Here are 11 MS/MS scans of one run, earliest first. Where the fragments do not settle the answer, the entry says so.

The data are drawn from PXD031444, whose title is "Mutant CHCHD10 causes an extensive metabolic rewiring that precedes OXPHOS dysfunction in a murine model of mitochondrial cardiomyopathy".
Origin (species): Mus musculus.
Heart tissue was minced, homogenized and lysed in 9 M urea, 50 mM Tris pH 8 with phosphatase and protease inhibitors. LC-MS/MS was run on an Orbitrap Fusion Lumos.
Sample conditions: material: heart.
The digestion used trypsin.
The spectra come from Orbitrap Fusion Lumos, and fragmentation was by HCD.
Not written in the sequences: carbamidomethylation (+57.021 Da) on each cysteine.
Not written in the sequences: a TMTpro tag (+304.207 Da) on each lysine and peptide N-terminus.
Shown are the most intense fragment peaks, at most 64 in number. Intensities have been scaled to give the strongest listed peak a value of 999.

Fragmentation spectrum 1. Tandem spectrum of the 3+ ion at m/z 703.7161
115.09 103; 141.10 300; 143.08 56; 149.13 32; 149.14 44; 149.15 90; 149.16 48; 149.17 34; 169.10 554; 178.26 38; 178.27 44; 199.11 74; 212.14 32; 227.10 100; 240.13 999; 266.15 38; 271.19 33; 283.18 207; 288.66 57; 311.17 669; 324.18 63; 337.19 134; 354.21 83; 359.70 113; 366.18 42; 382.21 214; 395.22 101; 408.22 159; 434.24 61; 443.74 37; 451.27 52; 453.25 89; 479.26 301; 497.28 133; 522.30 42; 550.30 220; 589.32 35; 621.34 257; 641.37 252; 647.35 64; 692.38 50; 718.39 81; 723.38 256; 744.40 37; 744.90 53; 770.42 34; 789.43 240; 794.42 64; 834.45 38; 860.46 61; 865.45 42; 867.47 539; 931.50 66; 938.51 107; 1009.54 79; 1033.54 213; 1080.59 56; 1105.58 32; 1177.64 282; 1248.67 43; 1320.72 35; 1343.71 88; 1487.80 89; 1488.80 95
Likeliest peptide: unidentified

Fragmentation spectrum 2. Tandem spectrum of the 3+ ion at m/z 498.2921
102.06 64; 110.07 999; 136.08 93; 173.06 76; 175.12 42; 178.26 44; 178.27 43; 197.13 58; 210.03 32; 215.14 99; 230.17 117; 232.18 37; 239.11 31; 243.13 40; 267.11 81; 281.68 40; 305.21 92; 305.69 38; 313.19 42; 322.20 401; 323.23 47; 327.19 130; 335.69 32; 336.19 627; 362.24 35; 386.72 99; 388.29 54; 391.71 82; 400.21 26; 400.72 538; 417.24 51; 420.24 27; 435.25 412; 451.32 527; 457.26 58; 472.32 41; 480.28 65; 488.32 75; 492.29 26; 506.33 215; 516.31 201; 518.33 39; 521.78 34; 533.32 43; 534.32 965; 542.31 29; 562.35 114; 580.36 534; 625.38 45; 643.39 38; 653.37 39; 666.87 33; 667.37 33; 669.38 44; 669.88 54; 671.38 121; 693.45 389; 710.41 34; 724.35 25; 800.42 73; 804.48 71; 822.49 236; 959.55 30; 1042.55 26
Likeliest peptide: no reliable match

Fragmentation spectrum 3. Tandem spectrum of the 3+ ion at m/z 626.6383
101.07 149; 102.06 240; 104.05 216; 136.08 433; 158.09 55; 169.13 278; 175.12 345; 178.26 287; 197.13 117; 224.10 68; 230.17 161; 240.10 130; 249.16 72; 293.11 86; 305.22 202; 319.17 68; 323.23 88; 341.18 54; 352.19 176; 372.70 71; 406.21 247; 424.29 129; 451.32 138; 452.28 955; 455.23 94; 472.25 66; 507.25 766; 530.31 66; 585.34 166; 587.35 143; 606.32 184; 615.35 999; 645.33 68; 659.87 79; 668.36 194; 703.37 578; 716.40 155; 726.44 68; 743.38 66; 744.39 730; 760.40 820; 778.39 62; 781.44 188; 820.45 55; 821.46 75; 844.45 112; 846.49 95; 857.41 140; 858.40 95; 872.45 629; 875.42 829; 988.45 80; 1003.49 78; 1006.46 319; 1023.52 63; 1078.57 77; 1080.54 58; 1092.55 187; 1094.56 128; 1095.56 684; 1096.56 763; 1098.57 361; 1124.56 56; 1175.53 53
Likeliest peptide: FYEQMN(+0.98)GPVTSGSR
Certainty: 99%
Mods: deamidation on N6; Elemental formula: C75[13C]7H125N19[15N]2O27S; Calculated monoisotopic mass: 1876.8950 Da; Precursor mass error: -1.0 ppm; Backbone bonds with an ion: 12 of 13
Peaks accounted for:
101.07 149 = imm(Q); 102.06 240 = imm(E); 104.05 216 = imm(M); 136.08 433 = imm(Y); 158.09 55 = y1-NH3; 169.13 278 = int. PV-CO; 175.12 345 = y1; 178.26 287 = none; 197.13 117 = int. PV; 224.10 68 = none; 230.17 161 = none; 240.10 130 = none; 249.16 72 = none; 293.11 86 = int. YE; 305.22 202 = cleaved tag; 319.17 68 = y3; 323.23 88 = none; 341.18 54 = none; 352.19 176 = y7^2+; 372.70 71 = none; 406.21 247 = y4; 424.29 129 = a1; 451.32 138 = none; 452.28 955 = b1; 455.23 94 = none; 472.25 66 = none; 507.25 766 = y5; 530.31 66 = none; 585.34 166 = none; 587.35 143 = a2; 606.32 184 = y6; 615.35 999 = b2; 645.33 68 = none; 659.87 79 = none; 668.36 194 = none; 703.37 578 = y7; 716.40 155 = a3; 726.44 68 = none; 743.38 66 = none; 744.39 730 = b3; 760.40 820 = y8; 778.39 62 = none; 781.44 188 = none; 820.45 55 = none; 821.46 75 = none; 844.45 112 = a4; 846.49 95 = none; 857.41 140 = y9-H2O; 858.40 95 = y9-NH3; 872.45 629 = b4; 875.42 829 = y9; 988.45 80 = y10-H2O; 1003.49 78 = b5; 1006.46 319 = y10; 1023.52 63 = none; 1078.57 77 = none; 1080.54 58 = none; 1092.55 187 = none; 1094.56 128 = none; 1095.56 684 = none; 1096.56 763 = none; 1098.57 361 = none; 1124.56 56 = none; 1175.53 53 = b7

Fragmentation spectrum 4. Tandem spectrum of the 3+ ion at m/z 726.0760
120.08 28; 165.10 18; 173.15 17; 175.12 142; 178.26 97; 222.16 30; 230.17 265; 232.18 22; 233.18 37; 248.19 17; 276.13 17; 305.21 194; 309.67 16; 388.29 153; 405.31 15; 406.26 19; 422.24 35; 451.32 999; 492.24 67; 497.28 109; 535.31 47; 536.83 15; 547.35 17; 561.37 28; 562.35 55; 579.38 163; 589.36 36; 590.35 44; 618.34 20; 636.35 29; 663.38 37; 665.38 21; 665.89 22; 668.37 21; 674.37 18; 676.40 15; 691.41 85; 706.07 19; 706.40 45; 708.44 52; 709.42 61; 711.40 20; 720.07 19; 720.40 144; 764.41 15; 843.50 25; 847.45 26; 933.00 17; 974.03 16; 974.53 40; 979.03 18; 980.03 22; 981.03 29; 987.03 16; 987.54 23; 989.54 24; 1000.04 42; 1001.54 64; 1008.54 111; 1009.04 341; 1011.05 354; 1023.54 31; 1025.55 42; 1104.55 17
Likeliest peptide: KLAEQELIETSER with a sodium ion in place of a proton (+21.982 Da); the site is not settled
Certainty: 40%
Other candidates: other 60%
Peaks accounted for:
120.08 28 = none; 165.10 18 = none; 173.15 17 = none; 175.12 142 = y1; 178.26 97 = none; 222.16 30 = none; 230.17 265 = none; 232.18 22 = none; 233.18 37 = none; 248.19 17 = none; 276.13 17 = none; 305.21 194 = cleaved tag; 309.67 16 = none; 388.29 153 = none; 405.31 15 = none; 406.26 19 = none; 422.24 35 = none; 451.32 999 = none; 492.24 67 = y4; 497.28 109 = none; 535.31 47 = none; 536.83 15 = b4^2+; 547.35 17 = none; 561.37 28 = none; 562.35 55 = none; 579.38 163 = none; 589.36 36 = none; 590.35 44 = none; 618.34 20 = none; 636.35 29 = none; 663.38 37 = none; 665.38 21 = b6^2+; 665.89 22 = b6^2+ iso1; 668.37 21 = none; 674.37 18 = none; 676.40 15 = none; 691.41 85 = none; 706.07 19 = none; 706.40 45 = none; 708.44 52 = none; 709.42 61 = none; 711.40 20 = none; 720.07 19 = prec-H2O^3+; 720.40 144 = prec-NH3^3+; 764.41 15 = none; 843.50 25 = none; 847.45 26 = y7; 933.00 17 = none; 974.03 16 = none; 974.53 40 = none; 979.03 18 = none; 980.03 22 = none; 981.03 29 = none; 987.03 16 = none; 987.54 23 = none; 989.54 24 = none; 1000.04 42 = none; 1001.54 64 = none; 1008.54 111 = none; 1009.04 341 = none; 1011.05 354 = none; 1023.54 31 = none; 1025.55 42 = none; 1104.55 17 = y9

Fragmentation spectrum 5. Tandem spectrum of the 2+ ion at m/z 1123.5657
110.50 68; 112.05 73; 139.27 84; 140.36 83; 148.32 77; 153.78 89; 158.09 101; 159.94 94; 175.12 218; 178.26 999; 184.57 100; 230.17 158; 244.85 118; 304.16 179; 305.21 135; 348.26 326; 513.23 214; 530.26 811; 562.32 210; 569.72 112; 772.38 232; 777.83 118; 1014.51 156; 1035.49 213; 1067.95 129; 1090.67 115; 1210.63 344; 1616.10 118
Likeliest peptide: GAESQEEPVLELEPEER isolated at M+1
Certainty: 90%
Mods: only the fixed ones; Elemental formula: C89[13C]7H154N22[15N]2O37; Calculated monoisotopic mass: 2244.1082 Da; Backbone bonds with an ion: 7 of 16
Peaks accounted for:
110.50 68 = none; 112.05 73 = none; 139.27 84 = none; 140.36 83 = none; 148.32 77 = none; 153.78 89 = none; 158.09 101 = y1-NH3; 159.94 94 = none; 175.12 218 = y1; 178.26 999 = none; 184.57 100 = none; 230.17 158 = none; 244.85 118 = none; 304.16 179 = y2; 305.21 135 = cleaved tag; 348.26 326 = none; 513.23 214 = y4-NH3; 530.26 811 = y4; 562.32 210 = b3; 569.72 112 = none; 772.38 232 = y6; 777.83 118 = none; 1014.51 156 = y8; 1035.49 213 = b7; 1067.95 129 = none; 1090.67 115 = none; 1210.63 344 = y10; 1616.10 118 = none

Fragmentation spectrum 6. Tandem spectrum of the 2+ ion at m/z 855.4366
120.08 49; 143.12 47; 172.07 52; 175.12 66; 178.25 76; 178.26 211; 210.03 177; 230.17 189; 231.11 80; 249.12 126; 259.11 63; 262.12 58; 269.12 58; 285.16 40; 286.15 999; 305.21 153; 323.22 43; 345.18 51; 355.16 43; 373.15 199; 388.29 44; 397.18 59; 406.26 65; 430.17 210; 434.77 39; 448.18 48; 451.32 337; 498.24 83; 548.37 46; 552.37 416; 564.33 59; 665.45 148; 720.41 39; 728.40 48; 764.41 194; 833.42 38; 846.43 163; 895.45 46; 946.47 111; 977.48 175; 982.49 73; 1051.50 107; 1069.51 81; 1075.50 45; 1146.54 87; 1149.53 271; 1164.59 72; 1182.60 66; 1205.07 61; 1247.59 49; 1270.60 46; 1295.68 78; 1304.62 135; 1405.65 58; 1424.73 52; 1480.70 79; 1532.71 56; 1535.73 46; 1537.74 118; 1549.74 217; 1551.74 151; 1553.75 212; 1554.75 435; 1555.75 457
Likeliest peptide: TGTAEMSSILEE(-18.01)R
Certainty: 90%
Mods: dehydration on E12; Elemental formula: C65[13C]7H121N17[15N]2O26S; Calculated monoisotopic mass: 1708.8626 Da; Precursor mass error: -2.3 ppm; Backbone bonds with an ion: 12 of 12
Peaks accounted for:
120.08 49 = none; 143.12 47 = none; 172.07 52 = none; 175.12 66 = y1; 178.25 76 = none; 178.26 211 = none; 210.03 177 = none; 230.17 189 = none; 231.11 80 = none; 249.12 126 = none; 259.11 63 = none; 262.12 58 = none; 269.12 58 = y2-NH3; 285.16 40 = none; 286.15 999 = y2; 305.21 153 = cleaved tag; 323.22 43 = none; 345.18 51 = none; 355.16 43 = none; 373.15 199 = none; 388.29 44 = none; 397.18 59 = y3-H2O; 406.26 65 = b1; 430.17 210 = none; 434.77 39 = none; 448.18 48 = none; 451.32 337 = none; 498.24 83 = none; 548.37 46 = none; 552.37 416 = none; 564.33 59 = b3; 665.45 148 = none; 720.41 39 = none; 728.40 48 = y6; 764.41 194 = b5; 833.42 38 = none; 846.43 163 = prec-H2O^2+; 895.45 46 = b6; 946.47 111 = y8; 977.48 175 = none; 982.49 73 = b7; 1051.50 107 = b8-H2O; 1069.51 81 = b8; 1075.50 45 = y9; 1146.54 87 = y10; 1149.53 271 = none; 1164.59 72 = b9-H2O; 1182.60 66 = b9; 1205.07 61 = none; 1247.59 49 = y11; 1270.60 46 = none; 1295.68 78 = b10; 1304.62 135 = y12; 1405.65 58 = none; 1424.73 52 = b11; 1480.70 79 = none; 1532.71 56 = none; 1535.73 46 = none; 1537.74 118 = none; 1549.74 217 = none; 1551.74 151 = none; 1553.75 212 = none; 1554.75 435 = none; 1555.75 457 = none

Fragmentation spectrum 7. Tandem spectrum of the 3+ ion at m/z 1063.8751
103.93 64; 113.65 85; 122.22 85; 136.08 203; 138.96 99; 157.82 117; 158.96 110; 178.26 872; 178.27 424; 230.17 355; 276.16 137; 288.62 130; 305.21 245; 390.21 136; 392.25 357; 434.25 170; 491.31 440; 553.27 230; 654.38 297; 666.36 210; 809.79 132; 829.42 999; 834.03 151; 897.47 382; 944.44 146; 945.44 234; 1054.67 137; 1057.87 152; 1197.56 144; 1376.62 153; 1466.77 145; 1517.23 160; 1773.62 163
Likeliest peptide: SVYQDNESEAGKNTIDYIYNTR isolated at M+1
Certainty: 90%
Mods: only the fixed ones; Elemental formula: C126[13C]14H216N32[15N]4O48; Calculated monoisotopic mass: 3187.5919 Da; Backbone bonds with an ion: 10 of 21
Peaks accounted for:
103.93 64 = none; 113.65 85 = none; 122.22 85 = none; 136.08 203 = imm(Y); 138.96 99 = none; 157.82 117 = none; 158.96 110 = none; 178.26 872 = none; 178.27 424 = none; 230.17 355 = none; 276.16 137 = y2; 288.62 130 = none; 305.21 245 = cleaved tag; 390.21 136 = y3; 392.25 357 = b1; 434.25 170 = none; 491.31 440 = b2; 553.27 230 = y4; 654.38 297 = b3; 666.36 210 = y5; 809.79 132 = none; 829.42 999 = y6; 834.03 151 = none; 897.47 382 = b5; 944.44 146 = y7; 945.44 234 = y7 iso1; 1054.67 137 = none; 1057.87 152 = prec-NH3^3+; 1197.56 144 = none; 1376.62 153 = none; 1466.77 145 = none; 1517.23 160 = none; 1773.62 163 = none

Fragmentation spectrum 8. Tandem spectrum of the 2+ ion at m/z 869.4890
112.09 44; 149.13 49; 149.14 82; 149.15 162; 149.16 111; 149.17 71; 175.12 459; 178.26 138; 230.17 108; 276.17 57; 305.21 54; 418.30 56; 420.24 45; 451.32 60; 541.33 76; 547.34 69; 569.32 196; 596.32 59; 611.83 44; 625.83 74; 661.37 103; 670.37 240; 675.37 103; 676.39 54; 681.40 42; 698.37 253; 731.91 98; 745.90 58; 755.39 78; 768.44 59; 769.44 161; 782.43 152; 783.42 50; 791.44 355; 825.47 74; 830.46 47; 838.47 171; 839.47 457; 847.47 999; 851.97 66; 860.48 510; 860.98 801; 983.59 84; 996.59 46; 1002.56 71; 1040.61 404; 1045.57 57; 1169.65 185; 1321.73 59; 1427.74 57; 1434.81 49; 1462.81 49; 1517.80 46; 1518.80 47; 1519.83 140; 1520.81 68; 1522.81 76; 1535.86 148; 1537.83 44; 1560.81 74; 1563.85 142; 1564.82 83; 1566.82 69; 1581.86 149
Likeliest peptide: LEEGPPVTTVLTR, carrying a sodium ion in place of a proton (+21.982 Da) at an undetermined site
Certainty: 90%
Peaks accounted for:
112.09 44 = imm(R-NH3); 149.13 49 = none; 149.14 82 = none; 149.15 162 = none; 149.16 111 = none; 149.17 71 = none; 175.12 459 = y1; 178.26 138 = none; 230.17 108 = none; 276.17 57 = y2; 305.21 54 = cleaved tag; 418.30 56 = b1; 420.24 45 = none; 451.32 60 = none; 541.33 76 = a2; 547.34 69 = none; 569.32 196 = b2; 596.32 59 = none; 611.83 44 = none; 625.83 74 = none; 661.37 103 = none; 670.37 240 = a3; 675.37 103 = none; 676.39 54 = none; 681.40 42 = none; 698.37 253 = b3; 731.91 98 = none; 745.90 58 = none; 755.39 78 = b4; 768.44 59 = none; 769.44 161 = none; 782.43 152 = none; 783.42 50 = none; 791.44 355 = none; 825.47 74 = none; 830.46 47 = none; 838.47 171 = none; 839.47 457 = none; 847.47 999 = none; 851.97 66 = none; 860.48 510 = prec-H2O^2+; 860.98 801 = prec-NH3^2+; 983.59 84 = y9; 996.59 46 = none; 1002.56 71 = none; 1040.61 404 = y10; 1045.57 57 = none; 1169.65 185 = y11; 1321.73 59 = none; 1427.74 57 = none; 1434.81 49 = a11; 1462.81 49 = b11; 1517.80 46 = none; 1518.80 47 = none; 1519.83 140 = none; 1520.81 68 = none; 1522.81 76 = none; 1535.86 148 = a12; 1537.83 44 = none; 1560.81 74 = none; 1563.85 142 = b12; 1564.82 83 = none; 1566.82 69 = none; 1581.86 149 = none

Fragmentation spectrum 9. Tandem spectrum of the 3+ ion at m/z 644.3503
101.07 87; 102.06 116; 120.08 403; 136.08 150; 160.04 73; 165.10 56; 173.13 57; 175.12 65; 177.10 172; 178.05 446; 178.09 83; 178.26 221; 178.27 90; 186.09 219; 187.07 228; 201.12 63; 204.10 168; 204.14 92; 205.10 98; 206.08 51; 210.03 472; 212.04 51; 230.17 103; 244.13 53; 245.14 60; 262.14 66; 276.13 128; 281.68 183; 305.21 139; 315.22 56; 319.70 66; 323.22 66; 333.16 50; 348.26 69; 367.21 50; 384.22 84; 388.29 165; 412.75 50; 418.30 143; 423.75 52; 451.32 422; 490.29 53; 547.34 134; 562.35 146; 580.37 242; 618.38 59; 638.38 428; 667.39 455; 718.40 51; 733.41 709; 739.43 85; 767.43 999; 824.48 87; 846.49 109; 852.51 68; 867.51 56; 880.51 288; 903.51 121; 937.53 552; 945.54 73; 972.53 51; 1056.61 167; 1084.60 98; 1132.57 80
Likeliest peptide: LEADLGCSLSEK isolated at M+1
Certainty: 90%
Mods: only the fixed ones; Elemental formula: C70[13C]14H142N16[15N]4O28S; Calculated monoisotopic mass: 1929.0374 Da; Backbone bonds with an ion: 10 of 11
Peaks accounted for:
101.07 87 = none; 102.06 116 = imm(E); 120.08 403 = none; 136.08 150 = none; 160.04 73 = none; 165.10 56 = none; 173.13 57 = none; 175.12 65 = none; 177.10 172 = none; 178.05 446 = none; 178.09 83 = none; 178.26 221 = none; 178.27 90 = none; 186.09 219 = none; 187.07 228 = none; 201.12 63 = none; 204.10 168 = none; 204.14 92 = none; 205.10 98 = none; 206.08 51 = none; 210.03 472 = none; 212.04 51 = none; 230.17 103 = none; 244.13 53 = none; 245.14 60 = none; 262.14 66 = none; 276.13 128 = none; 281.68 183 = y2-H2O^2+; 305.21 139 = cleaved tag; 315.22 56 = none; 319.70 66 = none; 323.22 66 = none; 333.16 50 = none; 348.26 69 = none; 367.21 50 = none; 384.22 84 = none; 388.29 165 = none; 412.75 50 = none; 418.30 143 = b1; 423.75 52 = none; 451.32 422 = y1; 490.29 53 = none; 547.34 134 = b2; 562.35 146 = y2-H2O; 580.37 242 = y2; 618.38 59 = b3; 638.38 428 = none; 667.39 455 = y3; 718.40 51 = none; 733.41 709 = b4; 739.43 85 = none; 767.43 999 = none; 824.48 87 = none; 846.49 109 = b5; 852.51 68 = none; 867.51 56 = y5; 880.51 288 = none; 903.51 121 = b6; 937.53 552 = none; 945.54 73 = none; 972.53 51 = none; 1056.61 167 = none; 1084.60 98 = none; 1132.57 80 = b8-H2O

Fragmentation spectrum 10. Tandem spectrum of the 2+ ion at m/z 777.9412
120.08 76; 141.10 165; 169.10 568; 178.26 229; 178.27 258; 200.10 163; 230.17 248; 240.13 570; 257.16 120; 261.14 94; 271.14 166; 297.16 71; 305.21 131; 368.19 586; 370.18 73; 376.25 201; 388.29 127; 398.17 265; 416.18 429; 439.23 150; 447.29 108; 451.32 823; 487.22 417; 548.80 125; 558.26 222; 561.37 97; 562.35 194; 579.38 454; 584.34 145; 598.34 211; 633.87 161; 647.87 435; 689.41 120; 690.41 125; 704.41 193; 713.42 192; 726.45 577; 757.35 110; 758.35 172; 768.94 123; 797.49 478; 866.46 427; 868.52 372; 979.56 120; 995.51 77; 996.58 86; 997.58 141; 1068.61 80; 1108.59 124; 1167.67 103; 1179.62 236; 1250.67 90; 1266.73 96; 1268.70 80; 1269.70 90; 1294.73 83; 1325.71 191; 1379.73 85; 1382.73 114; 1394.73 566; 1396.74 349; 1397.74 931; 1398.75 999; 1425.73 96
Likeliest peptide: not identified

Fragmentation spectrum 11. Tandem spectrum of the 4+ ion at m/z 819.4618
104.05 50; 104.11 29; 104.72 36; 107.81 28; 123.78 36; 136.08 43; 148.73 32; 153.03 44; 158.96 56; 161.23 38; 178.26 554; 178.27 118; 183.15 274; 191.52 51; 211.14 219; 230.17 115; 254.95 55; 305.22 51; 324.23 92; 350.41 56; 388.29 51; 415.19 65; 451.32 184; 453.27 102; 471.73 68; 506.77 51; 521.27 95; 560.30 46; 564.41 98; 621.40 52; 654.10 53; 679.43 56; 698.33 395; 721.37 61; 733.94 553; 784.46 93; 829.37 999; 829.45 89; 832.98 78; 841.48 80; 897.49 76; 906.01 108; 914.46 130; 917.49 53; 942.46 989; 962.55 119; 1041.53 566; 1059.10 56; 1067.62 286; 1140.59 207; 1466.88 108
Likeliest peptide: YDDMLVVPIIENTPEEKDLK isolated at M+1
Certainty: 99%
Mods: only the fixed ones; Elemental formula: C129[13C]21H244N26[15N]6O45S; Calculated monoisotopic mass: 3272.8036 Da; Backbone bonds with an ion: 13 of 19
Peaks accounted for:
104.05 50 = imm(M); 104.11 29 = none; 104.72 36 = none; 107.81 28 = none; 123.78 36 = none; 136.08 43 = imm(Y); 148.73 32 = none; 153.03 44 = none; 158.96 56 = none; 161.23 38 = none; 178.26 554 = none; 178.27 118 = none; 183.15 274 = int. PI-CO; 191.52 51 = none; 211.14 219 = int. PI; 230.17 115 = none; 254.95 55 = none; 305.22 51 = cleaved tag; 324.23 92 = int. PII; 350.41 56 = none; 388.29 51 = none; 415.19 65 = none; 451.32 184 = y1; 453.27 102 = int. PIIE; 471.73 68 = none; 506.77 51 = none; 521.27 95 = none; 560.30 46 = none; 564.41 98 = y2; 621.40 52 = none; 654.10 53 = none; 679.43 56 = y3; 698.33 395 = b3; 721.37 61 = none; 733.94 553 = y7^2+; 784.46 93 = y8^2+; 829.37 999 = b4; 829.45 89 = none; 832.98 78 = none; 841.48 80 = y9^2+; 897.49 76 = y10-NH3^2+; 906.01 108 = y10^2+; 914.46 130 = a5; 917.49 53 = none; 942.46 989 = b5; 962.55 119 = y11^2+; 1041.53 566 = b6; 1059.10 56 = y13-NH3^2+; 1067.62 286 = y13^2+; 1140.59 207 = b7; 1466.88 108 = y7